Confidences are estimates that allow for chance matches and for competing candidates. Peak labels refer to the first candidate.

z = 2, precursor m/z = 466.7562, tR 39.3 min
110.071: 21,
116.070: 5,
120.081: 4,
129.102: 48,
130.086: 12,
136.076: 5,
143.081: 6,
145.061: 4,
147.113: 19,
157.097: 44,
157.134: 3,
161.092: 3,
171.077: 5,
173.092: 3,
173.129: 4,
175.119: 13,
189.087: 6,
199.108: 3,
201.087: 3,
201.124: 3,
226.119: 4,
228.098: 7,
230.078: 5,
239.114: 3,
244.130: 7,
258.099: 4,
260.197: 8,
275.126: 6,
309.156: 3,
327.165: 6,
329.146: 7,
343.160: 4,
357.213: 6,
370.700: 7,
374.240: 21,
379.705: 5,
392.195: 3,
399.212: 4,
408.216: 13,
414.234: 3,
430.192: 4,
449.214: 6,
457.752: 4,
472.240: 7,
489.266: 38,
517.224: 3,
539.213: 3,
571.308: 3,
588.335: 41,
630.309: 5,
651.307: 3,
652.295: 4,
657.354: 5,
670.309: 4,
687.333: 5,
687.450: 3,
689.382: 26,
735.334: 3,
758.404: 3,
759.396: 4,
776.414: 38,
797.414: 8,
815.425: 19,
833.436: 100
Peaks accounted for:
y1 +K	147.113
y2 +L	260.197
y3 +N	374.240
y4 +D	489.266
y5 +V	588.335
y6 +T	689.382
y7 +S	776.414
y8 +G	833.436
b2 +VG	157.097
b3 +S	244.130
y1-NH3	130.086
y3-NH3	357.213
y4-NH3	472.240
y5-NH3	571.308
y7-H2O	758.404
y7-H2O++	379.705
y8-H2O	815.425
y8-H2O++	408.216
b3-H2O	226.119
b4-H2O	327.165
a2	129.102
precursor-H2O++	457.752
internal-GS	145.061
internal-ST-CO	161.092
internal-ST-H2O	171.077
internal-TV-CO	173.129
internal-ST	189.087
internal-TV	201.124
internal-DN	230.078
internal-VDN	329.146
internal-DNL	343.160
internal-TVDN	430.192
Possible sequences: {"VGSTVDNLK": "high, 99%"}
Mass error: +0.4 ppm
Explained intensity: 77%
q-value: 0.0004
Residues the ladder does not order: none

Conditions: Proteolytic enzyme: trypsin. Fragmentation: HCD; instrument: Orbitrap Exploris 480.